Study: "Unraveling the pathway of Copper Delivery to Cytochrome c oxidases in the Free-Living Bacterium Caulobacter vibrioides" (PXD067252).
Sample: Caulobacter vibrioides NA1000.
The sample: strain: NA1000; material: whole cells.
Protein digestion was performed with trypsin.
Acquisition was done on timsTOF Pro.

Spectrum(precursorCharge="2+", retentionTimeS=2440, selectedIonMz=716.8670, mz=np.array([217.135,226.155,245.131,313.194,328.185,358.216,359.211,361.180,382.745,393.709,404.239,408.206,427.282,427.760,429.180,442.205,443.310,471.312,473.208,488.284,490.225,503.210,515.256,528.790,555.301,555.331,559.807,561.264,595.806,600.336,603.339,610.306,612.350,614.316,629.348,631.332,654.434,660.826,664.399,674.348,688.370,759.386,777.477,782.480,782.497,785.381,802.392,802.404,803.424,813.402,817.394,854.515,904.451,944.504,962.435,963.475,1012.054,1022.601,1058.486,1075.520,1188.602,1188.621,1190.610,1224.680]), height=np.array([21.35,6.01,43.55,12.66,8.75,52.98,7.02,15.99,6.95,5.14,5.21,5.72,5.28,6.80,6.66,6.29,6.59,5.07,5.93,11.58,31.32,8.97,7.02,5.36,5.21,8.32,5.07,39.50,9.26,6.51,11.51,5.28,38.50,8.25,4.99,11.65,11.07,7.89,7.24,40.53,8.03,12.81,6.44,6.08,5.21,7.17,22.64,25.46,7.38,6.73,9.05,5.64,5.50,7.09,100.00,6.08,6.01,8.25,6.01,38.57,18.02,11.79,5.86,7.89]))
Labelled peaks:
m/z 962.435: y8
m/z 358.216: b3
m/z 245.131: b2
m/z 674.348: y6
m/z 561.264: y5
m/z 1075.520: y9
m/z 490.225: y4
m/z 802.404: y7
m/z 217.135: a2
m/z 1188.602: y10
m/z 361.180: y3
m/z 759.386: b6
m/z 631.332: b5
m/z 603.339: a5
m/z 785.381: y7-17
m/z 1058.486: y9-17
Putative peptide: LMILC(cam)QLAEGER
Estimated confidence: almost certain
Runners-up: none in contention
Elemental formula: C60H105N17O19S2; Calculated monoisotopic mass: 1431.7214 Da; Bonds covered: 8 of 11; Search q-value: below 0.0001; Precursor neutral mass: 1431.719 Da; Order not fixed by the main ion series: L1-M2, G10-R12